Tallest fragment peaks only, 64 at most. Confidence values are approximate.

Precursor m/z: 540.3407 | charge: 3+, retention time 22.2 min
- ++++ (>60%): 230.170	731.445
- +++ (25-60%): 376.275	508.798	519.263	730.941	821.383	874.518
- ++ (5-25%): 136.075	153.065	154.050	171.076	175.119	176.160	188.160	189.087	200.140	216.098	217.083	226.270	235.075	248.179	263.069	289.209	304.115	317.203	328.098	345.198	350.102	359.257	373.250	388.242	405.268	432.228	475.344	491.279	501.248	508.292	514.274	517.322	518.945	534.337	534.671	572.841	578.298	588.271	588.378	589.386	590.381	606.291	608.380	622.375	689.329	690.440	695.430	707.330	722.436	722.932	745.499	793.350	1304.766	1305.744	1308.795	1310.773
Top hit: [+229.1629]-SAK[+229.1629]PSTNVK[+229.1629], confident
Mods: a TMT 6/10/11-plex tag on the N-terminus, a TMT 6/10/11-plex tag on K3 and a TMT 6/10/11-plex tag on K9 | Elemental formula: C63[13C]12H130N15[15N]3O20 | Theoretical neutral mass: 1618.0022 Da | Backbone bonds with an ion: 7 of 8 | Protein: Cilia- and flagella-associated protein 97 (CFAP97, Q9P2B7)
Fragment annotation: 230.170 -> intact tag, 289.209 -> a1, 317.203 -> b1, 373.250 -> b3 2+, 376.275 -> y1, 388.242 -> b2, 475.344 -> y2, 534.337 -> precursor-H2O 3+, 534.671 -> precursor-NH3 3+, 572.841 -> b7 2+, 589.386 -> y3, 622.375 -> b8 2+, 690.440 -> y4, 745.499 -> b3, 874.518 -> y6

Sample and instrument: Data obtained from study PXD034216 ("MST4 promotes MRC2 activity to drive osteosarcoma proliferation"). The sample derives from Homo sapiens. Protease used: trypsin. Run on Orbitrap Fusion, fragmented with HCD.